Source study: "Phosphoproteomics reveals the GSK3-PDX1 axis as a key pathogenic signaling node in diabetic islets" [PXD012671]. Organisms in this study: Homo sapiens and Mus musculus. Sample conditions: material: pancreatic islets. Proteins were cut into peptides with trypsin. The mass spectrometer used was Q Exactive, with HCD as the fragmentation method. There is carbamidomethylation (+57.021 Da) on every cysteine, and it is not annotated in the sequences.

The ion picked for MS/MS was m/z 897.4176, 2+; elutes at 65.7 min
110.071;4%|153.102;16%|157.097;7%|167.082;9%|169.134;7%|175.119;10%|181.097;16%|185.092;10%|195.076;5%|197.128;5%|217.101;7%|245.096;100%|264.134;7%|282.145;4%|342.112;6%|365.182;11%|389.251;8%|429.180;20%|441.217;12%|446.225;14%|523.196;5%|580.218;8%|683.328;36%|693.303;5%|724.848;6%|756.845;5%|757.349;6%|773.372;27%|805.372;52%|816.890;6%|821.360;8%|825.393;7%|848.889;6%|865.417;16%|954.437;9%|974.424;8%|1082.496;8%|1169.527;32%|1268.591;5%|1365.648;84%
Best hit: PSPM(ox)PVSQECFETLR (0.99)
PTMs: oxidation on M4
Chemical formula: C76H120N20O26S2
Mass error: +4.6 ppm
Matched intensity: 84%
Bond coverage: 11 of 14
Protein: Chromogranin-A (CHGA, P10645)
Organism: Homo sapiens
Neutral mass: 1792.821 Da
Interpreted peaks: 157.097 is a2; 167.082 is b2-H2O; 169.134 is PV-CO internal; 175.119 is y1; 185.092 is b2; 197.128 is PV internal; 217.101 is PM(ox)-CO internal; 245.096 is PM(ox) internal; 264.134 is b3-H2O; 282.145 is b3; 365.182 is b4-CH4SO; 389.251 is y3; 429.180 is b4; 441.217 is PM(ox)PV internal; 683.328 is y11²⁺; 724.848 is y12-CH4SO²⁺; 756.845 is y12²⁺; 757.349 is y12²⁺ M+1; 773.372 is y13-CH4SO²⁺; 805.372 is y13²⁺; 816.890 is y14-CH4SO²⁺; 825.393 is y6; 848.889 is y14²⁺; 865.417 is prec-CH4SO²⁺; 954.437 is y7; 1082.496 is y8; 1169.527 is y9; 1268.591 is y10; 1365.648 is y11